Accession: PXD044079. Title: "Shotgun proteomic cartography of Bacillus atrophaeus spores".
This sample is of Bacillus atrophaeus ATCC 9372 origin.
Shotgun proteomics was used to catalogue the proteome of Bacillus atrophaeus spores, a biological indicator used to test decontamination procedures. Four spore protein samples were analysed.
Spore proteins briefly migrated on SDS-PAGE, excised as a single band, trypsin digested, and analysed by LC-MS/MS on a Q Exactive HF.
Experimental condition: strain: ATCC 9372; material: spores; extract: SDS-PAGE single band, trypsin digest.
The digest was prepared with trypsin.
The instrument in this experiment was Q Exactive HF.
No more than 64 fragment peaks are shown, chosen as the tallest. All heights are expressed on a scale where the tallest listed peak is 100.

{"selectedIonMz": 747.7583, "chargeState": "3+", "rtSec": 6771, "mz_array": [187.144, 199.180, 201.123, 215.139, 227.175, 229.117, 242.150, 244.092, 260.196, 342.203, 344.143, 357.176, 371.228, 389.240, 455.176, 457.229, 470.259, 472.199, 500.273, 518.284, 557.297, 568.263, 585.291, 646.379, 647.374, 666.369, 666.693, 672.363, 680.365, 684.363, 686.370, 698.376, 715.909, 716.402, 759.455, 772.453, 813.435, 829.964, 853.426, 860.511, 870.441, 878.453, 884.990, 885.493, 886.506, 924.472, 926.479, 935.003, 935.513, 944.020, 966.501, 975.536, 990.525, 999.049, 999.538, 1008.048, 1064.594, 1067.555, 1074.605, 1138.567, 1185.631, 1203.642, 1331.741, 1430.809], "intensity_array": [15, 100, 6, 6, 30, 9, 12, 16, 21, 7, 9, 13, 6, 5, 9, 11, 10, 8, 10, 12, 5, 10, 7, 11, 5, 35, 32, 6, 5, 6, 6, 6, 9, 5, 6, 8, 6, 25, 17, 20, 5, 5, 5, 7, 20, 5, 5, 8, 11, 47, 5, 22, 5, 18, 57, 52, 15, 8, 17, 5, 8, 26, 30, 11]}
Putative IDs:
1. LLQDIDLVKEVDTLKEELK (high, 99%)
Chemical formula: C100H173N23O34
Cleavages seen: 17 of 18
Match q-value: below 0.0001
Order taken from the database: L18-K19
Fragment annotation: int. TL-CO (187.144), a2 (199.180), int. DI-CO (201.123), int. TL (215.139), b2 (227.175), int. DI (229.117), int. LQ (242.150), int. QD (244.092), y2 (260.196), int. IDL (342.203), int. DID (344.143), int. LQD (357.176), y3-H2O (371.228), y3 (389.240), int. DIDL (457.229), b4 (470.259), y4-H2O (500.273), y4 (518.284), y5 (646.379), y11^2 (666.369), b6-H2O (680.365), b6 (698.376), y12^2 (715.909), y6 (759.455), y13^2 (772.453), y14^2 (829.964), y7 (860.511), y15^2 (886.506), y16-H2O^2 (935.003), y16-NH3^2 (935.513), y16^2 (944.020), y8 (975.536), y17-H2O^2 (999.049), y17-NH3^2 (999.538), y17^2 (1008.048), y18^2 (1064.594), y9 (1074.605), y10-H2O (1185.631), y10 (1203.642), y11 (1331.741), y12 (1430.809)